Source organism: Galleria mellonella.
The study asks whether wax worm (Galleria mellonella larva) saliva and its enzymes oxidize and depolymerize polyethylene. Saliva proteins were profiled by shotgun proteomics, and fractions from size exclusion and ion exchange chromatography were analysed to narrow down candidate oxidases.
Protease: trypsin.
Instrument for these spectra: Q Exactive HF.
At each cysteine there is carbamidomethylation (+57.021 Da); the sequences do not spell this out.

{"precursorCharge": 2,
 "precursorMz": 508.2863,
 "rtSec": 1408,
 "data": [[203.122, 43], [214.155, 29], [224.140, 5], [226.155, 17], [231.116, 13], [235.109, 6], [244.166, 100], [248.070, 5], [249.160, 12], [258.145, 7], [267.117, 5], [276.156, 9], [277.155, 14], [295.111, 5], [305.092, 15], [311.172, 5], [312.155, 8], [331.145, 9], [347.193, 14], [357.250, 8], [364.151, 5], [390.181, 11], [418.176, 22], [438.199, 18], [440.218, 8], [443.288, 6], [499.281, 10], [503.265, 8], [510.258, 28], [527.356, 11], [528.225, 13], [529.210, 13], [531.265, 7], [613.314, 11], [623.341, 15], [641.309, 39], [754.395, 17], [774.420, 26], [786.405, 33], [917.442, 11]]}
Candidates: {"QISCGLIPK": "confident"}
Molecular formula: C44H78N12O13S
Precursor error: +4.8 ppm
Backbone bonds with an ion: 4 of 8
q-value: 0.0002
Protein: Uncharacterized protein LOC113509639 isoform X1 (LOC113509639, A0A6J1WFP6)
Species: Galleria mellonella
Observed mass: 1014.558 Da
Residues whose order the peaks leave open: Q1-I2, S3-C4, G5-L6, P8-K9
Assigned peaks:
- a2, 214.155
- b2-H2O, 224.140
- y2-H2O, 226.155
- y2, 244.166
- internal SC, 248.070
- internal SCG, 305.092
- b3-H2O, 311.172
- b3-NH3, 312.155
- internal CGL, 331.145
- y3, 357.250
- internal ISCG, 418.176
- p-H2O^2, 499.281
- y5, 527.356
- b5-H2O, 528.225
- b5-NH3, 529.210
- b6-H2O, 641.309
- b7-H2O, 754.395
- y7, 774.420